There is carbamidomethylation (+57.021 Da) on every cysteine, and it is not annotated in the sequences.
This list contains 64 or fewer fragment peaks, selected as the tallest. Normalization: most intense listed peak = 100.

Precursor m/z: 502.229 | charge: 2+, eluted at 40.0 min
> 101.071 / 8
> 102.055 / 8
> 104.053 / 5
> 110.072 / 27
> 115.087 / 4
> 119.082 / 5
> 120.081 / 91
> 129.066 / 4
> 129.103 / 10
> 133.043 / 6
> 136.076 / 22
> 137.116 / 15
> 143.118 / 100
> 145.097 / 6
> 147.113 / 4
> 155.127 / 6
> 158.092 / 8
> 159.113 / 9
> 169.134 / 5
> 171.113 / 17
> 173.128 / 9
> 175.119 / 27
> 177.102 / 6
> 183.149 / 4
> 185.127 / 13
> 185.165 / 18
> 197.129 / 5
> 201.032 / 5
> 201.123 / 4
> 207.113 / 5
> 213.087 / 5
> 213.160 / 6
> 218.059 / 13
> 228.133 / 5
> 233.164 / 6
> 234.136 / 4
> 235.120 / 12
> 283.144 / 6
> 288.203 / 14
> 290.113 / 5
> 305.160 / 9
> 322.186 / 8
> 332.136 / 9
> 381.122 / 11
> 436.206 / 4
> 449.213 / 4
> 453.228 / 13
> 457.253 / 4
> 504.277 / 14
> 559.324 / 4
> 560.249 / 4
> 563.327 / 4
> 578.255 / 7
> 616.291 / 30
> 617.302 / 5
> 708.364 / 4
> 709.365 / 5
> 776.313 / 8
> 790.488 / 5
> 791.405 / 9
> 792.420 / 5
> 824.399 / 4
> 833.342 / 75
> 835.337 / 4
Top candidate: GIGCYMFR (prob. 0.99)
PTMs: only the fixed ones | Matched intensity: 58% | Bonds covered: 6 of 7 | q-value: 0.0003 | Measured neutral mass: 1002.443 Da
Matched peaks: 175.119 (y1), 322.186 (y2), 453.228 (y3), 616.291 (y4), 776.313 (y5), 833.342 (y6), 171.113 (b2), 228.133 (b3), 158.092 (y1-NH3), 305.160 (y2-NH3), 436.206 (y3-NH3), 143.118 (a2), 218.059 (GC internal), 381.122 (GCY internal), 104.053 (immonium M), 120.081 (immonium F), 133.043 (immonium C(cam)), 136.076 (immonium Y)

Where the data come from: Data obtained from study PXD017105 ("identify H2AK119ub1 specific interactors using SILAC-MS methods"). Material from Homo sapiens was analysed. The peptides result from digestion with trypsin. The peptide ions were fragmented by HCD; the mass spectrometer was Q Exactive.